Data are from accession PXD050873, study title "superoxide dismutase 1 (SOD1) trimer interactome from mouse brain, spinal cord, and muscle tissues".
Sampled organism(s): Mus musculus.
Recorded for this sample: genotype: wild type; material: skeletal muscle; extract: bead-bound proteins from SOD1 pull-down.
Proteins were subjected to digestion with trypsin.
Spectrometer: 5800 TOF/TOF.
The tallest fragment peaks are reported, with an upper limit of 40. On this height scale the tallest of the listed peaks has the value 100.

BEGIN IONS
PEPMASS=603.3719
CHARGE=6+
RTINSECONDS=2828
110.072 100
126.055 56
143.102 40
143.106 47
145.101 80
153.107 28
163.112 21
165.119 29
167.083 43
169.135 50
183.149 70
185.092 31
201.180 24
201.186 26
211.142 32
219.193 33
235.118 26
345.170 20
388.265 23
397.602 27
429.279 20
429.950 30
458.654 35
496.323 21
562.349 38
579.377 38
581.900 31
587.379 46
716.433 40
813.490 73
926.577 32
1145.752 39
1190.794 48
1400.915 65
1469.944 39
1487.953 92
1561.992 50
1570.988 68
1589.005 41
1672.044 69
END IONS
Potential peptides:
  (+304.21)-SK(+304.21)RPIPISTTAPPIQSPLPVIPHQK(+304.21) (0.90)
Molecular formula: C145[13C]21H280N43[15N]3O42 | Matched intensity: 55% | Cleavages seen: 9 of 24 | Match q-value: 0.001 | Taxon: Mus musculus | Measured neutral mass: 3614.188 Da | Order taken from the database: S1-I5, T10-V20, Q24-K25
Peak annotations: 110.072 imm. H, 1487.953 b8, 813.490 y4, 1672.044 b10-H2O, 1570.988 b9-H2O, 1400.915 b7, 1190.794 b5, 587.379 b5-NH3++, 167.083 internal-SP-H2O, 1589.005 b9, 716.433 y3, 1469.944 b8-H2O, 562.349 y2-NH3, 579.377 y2, 926.577 y5, 185.092 internal-SP, 429.950 b6+++, 397.602 b5+++, 235.118 internal-PH